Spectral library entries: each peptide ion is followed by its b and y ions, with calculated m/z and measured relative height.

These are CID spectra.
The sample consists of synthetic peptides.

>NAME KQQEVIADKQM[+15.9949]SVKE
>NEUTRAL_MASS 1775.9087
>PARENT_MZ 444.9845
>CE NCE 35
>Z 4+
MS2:
1040.573=1% b9+|912.479=1% b8+|865.445=1% y7+|815.435=1% b14++|797.452=1% b7+|751.388=1% b13++|
737.350=1% y6+|726.414=3% b6+|696.856=1% y12++|658.337=1% b11++|632.334=3% y11++|613.330=29% b5+|
582.800=94% y10++|550.279=1% y14+++|543.959=2% b14+++|526.258=100% y9++|520.790=1% b9++|514.262=18% b4+|
507.592=1% y13+++|490.740=24% y8++|468.238=1% b12+++|464.906=1% y12+++|462.256=1% y4+|456.743=1% b8++|
433.226=4% y7++|421.892=4% y11+++|399.229=8% b7++|388.869=35% y10+++|385.219=1% b3+|375.224=1% y3+|
369.179=1% y6++|363.711=16% b6++|351.174=9% y9+++|327.495=1% y8+++|307.169=15% b5++|305.149=1% y5++|
276.155=1% y2+|257.635=2% b4++|231.632=1% y4++|193.113=1% b3++|188.116=1% y3++|148.060=1% y1+|
138.581=1% y2++|129.084=1% b2++
$$$$

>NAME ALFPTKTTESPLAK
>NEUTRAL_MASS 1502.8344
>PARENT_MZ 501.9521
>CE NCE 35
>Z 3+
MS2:
1173.615=1% b11+|1172.652=1% y11+|1076.562=1% b10+|1075.599=1% y10+|989.530=1% b9+|974.552=1% y9+|
860.488=1% b8+|846.457=1% y8+|759.440=1% b7+|745.409=1% y7+|716.906=1% y13++|679.372=1% b13++|
658.392=2% b6+|644.361=5% y6+|587.311=80% b11++|586.830=100% y11++|538.785=3% b10++|538.303=3% y10++|
530.297=1% b5+|515.319=3% y5+|495.269=3% b9++|487.779=2% y9++|430.747=4% b8++|429.250=1% b4+|
428.287=2% y4+|423.732=5% y8++|380.224=1% b7++|373.208=2% y7++|332.197=22% b3+|331.234=1% y3+|
329.700=1% b6++|322.684=1% y6++|258.163=1% y5++|218.150=1% y2+|214.647=1% y4++|185.128=17% b2+|
166.121=1% y3++|147.113=1% y1+
$$$$

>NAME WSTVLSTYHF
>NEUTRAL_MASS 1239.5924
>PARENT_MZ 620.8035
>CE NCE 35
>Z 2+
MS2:
1075.521=6% b9+|1054.520=11% y9+|967.488=50% y8+|938.462=2% b8+|866.441=30% y7+|775.398=3% b7+|
767.372=100% y6+|674.351=7% b6+|654.288=92% y5+|587.319=18% b5+|567.256=40% y4+|538.264=70% b9++|
484.248=6% y8++|474.235=20% b4+|466.208=34% y3+|433.724=5% y7++|384.190=5% y6++|375.166=3% b3+|
303.145=18% y2+|274.119=18% b2+
$$$$

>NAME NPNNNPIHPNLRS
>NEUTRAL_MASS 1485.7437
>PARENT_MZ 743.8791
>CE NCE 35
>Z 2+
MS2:
1275.655=2% y11+|1225.607=2% b11+|1161.612=12% y10+|1112.523=2% b10+|1047.569=9% y9+|998.480=1% b9+|
933.526=34% y8+|901.427=57% b8+|836.474=3% y7+|764.369=7% b7+|723.390=34% y6+|691.358=20% b12++|
686.858=28% y12++|651.284=3% b6+|638.331=41% y11++|613.307=2% b11++|586.331=100% y5+|581.310=9% y10++|
554.232=9% b5+|524.288=2% y9++|489.278=2% y4+|467.267=3% y8++|451.217=1% b8++|440.189=6% b4+|
375.235=1% y3+|362.198=1% y6++|326.146=2% b3+|262.151=1% y2+|212.103=1% b2+
$$$$

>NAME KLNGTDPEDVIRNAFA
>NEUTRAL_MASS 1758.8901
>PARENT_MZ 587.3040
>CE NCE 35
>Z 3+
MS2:
1069.516=1% b10+|1034.526=1% y9+|970.448=1% b9+|905.484=1% y8+|855.421=1% b8+|835.928=41% b15++|
816.405=1% y15++|790.457=1% y7+|762.394=100% b14++|759.863=1% y14++|726.876=8% b13++|726.378=1% b7+|
702.841=1% y13++|691.389=5% y6+|674.331=1% y12++|669.854=7% b12++|629.325=1% b6+|591.804=1% b11++|
578.305=8% y5+|566.293=3% y10++|535.262=4% b10++|517.767=1% y9++|514.298=1% b5+|453.246=1% y8++|
428.214=2% b8++|422.203=1% y4+|413.251=1% b4+|395.732=1% y7++|363.693=1% b7++|356.229=1% b3+|
346.198=1% y6++|315.166=1% b6++|308.160=1% y3+|289.656=1% y5++|242.186=1% b2+|237.123=5% y2+
$$$$

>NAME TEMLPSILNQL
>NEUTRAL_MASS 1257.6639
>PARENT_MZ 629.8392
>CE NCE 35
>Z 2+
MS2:
1157.623=1% y10+|1127.577=4% b10+|1028.581=2% y9+|999.518=4% b9+|897.540=7% y8+|885.475=24% b8+|
784.456=100% y7+|772.391=54% b7+|687.404=3% y6+|659.307=6% b6+|600.372=9% y5+|572.275=8% b5+|
487.287=49% y4+|475.222=54% b4+|374.203=17% y3+|362.138=27% b3+|260.160=5% y2+|231.098=8% b2+
$$$$